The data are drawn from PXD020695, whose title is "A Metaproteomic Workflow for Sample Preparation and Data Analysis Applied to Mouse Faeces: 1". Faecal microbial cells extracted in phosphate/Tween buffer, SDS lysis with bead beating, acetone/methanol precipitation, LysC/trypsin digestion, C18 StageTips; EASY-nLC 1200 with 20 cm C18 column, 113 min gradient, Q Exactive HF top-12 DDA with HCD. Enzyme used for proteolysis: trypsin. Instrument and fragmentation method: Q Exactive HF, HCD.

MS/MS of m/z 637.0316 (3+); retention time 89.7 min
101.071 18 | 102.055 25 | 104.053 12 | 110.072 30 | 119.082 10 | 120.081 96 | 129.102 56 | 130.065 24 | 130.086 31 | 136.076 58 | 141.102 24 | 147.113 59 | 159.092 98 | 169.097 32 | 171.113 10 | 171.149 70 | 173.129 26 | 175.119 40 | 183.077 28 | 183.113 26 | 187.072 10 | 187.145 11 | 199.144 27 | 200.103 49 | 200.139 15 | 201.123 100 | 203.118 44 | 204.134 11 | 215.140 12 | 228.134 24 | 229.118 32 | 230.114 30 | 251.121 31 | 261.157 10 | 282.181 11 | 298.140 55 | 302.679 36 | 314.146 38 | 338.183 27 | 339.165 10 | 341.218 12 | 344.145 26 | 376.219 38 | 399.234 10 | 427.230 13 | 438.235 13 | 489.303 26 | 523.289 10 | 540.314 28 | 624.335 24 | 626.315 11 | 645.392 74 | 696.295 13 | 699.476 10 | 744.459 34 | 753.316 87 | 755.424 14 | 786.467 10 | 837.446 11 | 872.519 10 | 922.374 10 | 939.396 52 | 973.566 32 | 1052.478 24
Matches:
- AQNLLPAEVTQVGVLTQK (very high, 99%)
Precursor error: +2.6 ppm
Intensity explained: 35%
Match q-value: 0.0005
Peak annotations:
101.071 → immonium Q
102.055 → immonium E
129.102 → y1-H2O
130.086 → y1-NH3
147.113 → y1
183.077 → b2-NH3
200.103 → b2
282.181 → internal-LPA
298.140 → internal-PAE
314.146 → b3
341.218 → internal-NLL
376.219 → y3
399.234 → a4
427.230 → b4
489.303 → y4
523.289 → b5-NH3
540.314 → b5
626.315 → internal-PAEVTQ
645.392 → y6
744.459 → y7
837.446 → b8
872.519 → y8
973.566 → y9